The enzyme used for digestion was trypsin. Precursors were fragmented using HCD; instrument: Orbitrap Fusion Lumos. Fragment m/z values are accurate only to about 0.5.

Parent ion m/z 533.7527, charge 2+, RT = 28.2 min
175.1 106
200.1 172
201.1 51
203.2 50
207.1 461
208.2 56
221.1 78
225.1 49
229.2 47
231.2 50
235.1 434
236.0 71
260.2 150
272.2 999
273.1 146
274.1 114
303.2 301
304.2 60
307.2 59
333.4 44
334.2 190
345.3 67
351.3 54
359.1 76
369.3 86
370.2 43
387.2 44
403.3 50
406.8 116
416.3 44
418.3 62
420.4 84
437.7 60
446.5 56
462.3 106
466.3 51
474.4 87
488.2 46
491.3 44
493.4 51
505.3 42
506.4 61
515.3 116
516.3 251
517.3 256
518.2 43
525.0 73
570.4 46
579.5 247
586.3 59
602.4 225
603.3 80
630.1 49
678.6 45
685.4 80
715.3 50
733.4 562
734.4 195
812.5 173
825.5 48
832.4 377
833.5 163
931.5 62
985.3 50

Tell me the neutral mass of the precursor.
Using (m/z − 1.00728) × 2, the mass is 1065.491 Da.

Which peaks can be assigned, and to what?
ion	m/z
y1	175.1
y2	272.2
y3	387.2
y4	474.4
y5	602.4
y6	733.4
y7	832.4
b2	235.1
b3	334.2
y3-H2O	369.3
y6-H2O	715.3
a2	207.1
y5 isotope	603.3
y6 isotope	734.4
y7 isotope	833.5

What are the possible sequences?
SFVMQSDPR - 0.99

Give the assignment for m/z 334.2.
Ion b3 is the peak at m/z 334.2: the first 3 residues (SFV), charge 1+.

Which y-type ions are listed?
y1, y2, y3, y4, y5, y6 and y7.

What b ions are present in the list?
b2 and b3.

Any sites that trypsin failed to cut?
No site was missed.